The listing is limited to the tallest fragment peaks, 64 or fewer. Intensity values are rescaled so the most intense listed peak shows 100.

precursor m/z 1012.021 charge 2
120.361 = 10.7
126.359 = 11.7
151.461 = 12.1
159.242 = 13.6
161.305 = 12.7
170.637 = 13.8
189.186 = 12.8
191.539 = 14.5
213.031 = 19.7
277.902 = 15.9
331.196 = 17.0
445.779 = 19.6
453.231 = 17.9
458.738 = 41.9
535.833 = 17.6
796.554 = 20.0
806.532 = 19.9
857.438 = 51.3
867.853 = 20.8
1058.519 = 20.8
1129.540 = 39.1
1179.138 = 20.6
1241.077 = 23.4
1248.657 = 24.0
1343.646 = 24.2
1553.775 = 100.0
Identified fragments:
y3 331.196
b4-NH3 453.231
y8 857.438
y10 1058.519
y11 1129.540
y13 1343.646
y15 1553.775
Peptide: QIDLPLDVANSPNTDVPSK [90%]
PTMs: none | Elemental formula: C87H143N23O32 | Calculated monoisotopic mass: 2022.0269 Da | Intensity explained: 44% | Backbone bonds with an ion: 6 of 18 | Precursor neutral mass: 2022.027 Da | Order not shown by the fragments: Q1-L4, P5-L6, D7-V8, N10-S11, P12-V16, P17-K19

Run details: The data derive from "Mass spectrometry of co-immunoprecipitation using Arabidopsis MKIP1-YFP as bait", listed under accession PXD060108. In terms of species, the sample is from Arabidopsis thaliana. Conditions of this sample: strain: Col-0; extract: anti-YFP co-immunoprecipitate. Enzymatic digestion was performed using trypsin. MS used: Q Exactive. The software merged each recognised isotope cluster into one peak at charge 1.